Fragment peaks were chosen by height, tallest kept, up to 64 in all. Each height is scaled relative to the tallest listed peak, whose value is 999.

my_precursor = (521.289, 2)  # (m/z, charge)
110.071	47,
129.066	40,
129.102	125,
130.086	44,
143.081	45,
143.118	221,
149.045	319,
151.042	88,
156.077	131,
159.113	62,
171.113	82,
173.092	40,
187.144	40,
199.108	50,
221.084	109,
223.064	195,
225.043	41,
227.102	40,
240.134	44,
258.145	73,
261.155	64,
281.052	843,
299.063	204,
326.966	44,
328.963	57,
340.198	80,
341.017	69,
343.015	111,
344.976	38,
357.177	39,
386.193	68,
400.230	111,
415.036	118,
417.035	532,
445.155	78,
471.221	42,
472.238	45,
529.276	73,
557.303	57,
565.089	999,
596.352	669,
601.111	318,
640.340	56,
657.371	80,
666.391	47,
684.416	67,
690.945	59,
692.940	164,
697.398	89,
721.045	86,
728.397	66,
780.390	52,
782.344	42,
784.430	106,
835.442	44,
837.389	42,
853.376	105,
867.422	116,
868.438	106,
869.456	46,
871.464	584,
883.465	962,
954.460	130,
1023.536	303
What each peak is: 400.230: y3 +PQR, 596.352: y5 +PV, 697.398: y6 +T, 784.430: y7 +S, 871.464: y8 +S, 171.113: b2 +AV, 258.145: b3 +S, 340.198: y6-H2O++, 240.134: b3-H2O, 143.118: a2
Peptide call: AVSSTPVPQR (prob. 0.99)
PTMs: none | Matched intensity: 21% | Bond coverage: 5 of 9 | Protein's organism: Homo sapiens | Residues whose order the peaks leave open: A1-V2, P6-V7, P8-R10

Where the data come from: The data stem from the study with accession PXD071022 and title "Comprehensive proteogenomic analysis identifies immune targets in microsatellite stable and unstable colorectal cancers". The sample was sourced from Homo sapiens. Conditions of this sample: material: primary tumor tissue (colon); clinical group: gastrointestinal stromal tumor; extract: HLA class I peptides (W6/32 immunoprecipitation). These are peptides measured without any protease digest. Recorded on Orbitrap Ascend.